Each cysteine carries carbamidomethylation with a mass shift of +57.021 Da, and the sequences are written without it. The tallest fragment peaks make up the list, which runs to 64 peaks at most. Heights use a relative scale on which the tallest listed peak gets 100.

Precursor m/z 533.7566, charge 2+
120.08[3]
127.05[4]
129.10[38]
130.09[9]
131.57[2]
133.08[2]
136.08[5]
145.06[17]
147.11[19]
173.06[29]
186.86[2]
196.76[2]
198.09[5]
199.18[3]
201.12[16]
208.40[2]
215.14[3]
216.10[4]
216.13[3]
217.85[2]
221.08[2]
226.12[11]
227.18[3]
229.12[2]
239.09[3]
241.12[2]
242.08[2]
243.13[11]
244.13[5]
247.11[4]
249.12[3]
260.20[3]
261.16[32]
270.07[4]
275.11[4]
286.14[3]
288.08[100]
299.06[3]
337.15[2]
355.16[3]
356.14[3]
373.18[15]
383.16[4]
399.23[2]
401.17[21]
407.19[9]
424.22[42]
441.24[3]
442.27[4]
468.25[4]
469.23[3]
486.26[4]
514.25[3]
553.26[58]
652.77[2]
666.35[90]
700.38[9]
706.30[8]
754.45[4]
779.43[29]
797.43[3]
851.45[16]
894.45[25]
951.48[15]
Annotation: 147.11: y1 +K, 261.16: y2 +N, 424.22: y3 +Y, 553.26: y4 +E, 666.35: y5 +L, 779.43: y6 +L, 894.45: y7 +D, 951.48: y8 +G, 173.06: b2 +N(+0.98)G, 288.08: b3 +D, 401.17: b4 +L, 514.25: b5 +L, 129.10: y1-H2O, 130.09: y1-NH3, 244.13: y2-NH3, 407.19: y3-NH3, 270.07: b3-H2O, 383.16: b4-H2O, 145.06: a2, 486.26: a5, 199.18: int LL-CO, 201.12: int DL-CO, 215.14: int LE-CO, 227.18: int LL, 229.12: int DL, 243.13: int LE, 286.14: int GDL, 136.08: immonium Y
Candidate peptides:
1. N(+0.98)GDLLEYNK	99%
Modifications: deamidation on N1
Elemental formula: C46H71N11O18
Precursor mass error: +0.7 ppm
Matched intensity: 80%
Stretches of unproven order: none

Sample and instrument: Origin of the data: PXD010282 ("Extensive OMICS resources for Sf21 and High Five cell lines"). Species listed for the study: Spodoptera frugiperda and Trichoplusia ni. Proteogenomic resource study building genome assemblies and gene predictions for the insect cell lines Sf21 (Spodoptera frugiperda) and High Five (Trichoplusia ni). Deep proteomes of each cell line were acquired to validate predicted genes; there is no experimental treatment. Conditions of this sample: strain: High Five; material: cells; extract: tryptic peptides, high pH reversed-phase prefractionated; method: MaxQuant Andromeda peak list, HCD FTMS. The digestion used trypsin. Processing: isotope clusters collapsed and converted to charge 1; other peaks left as measured.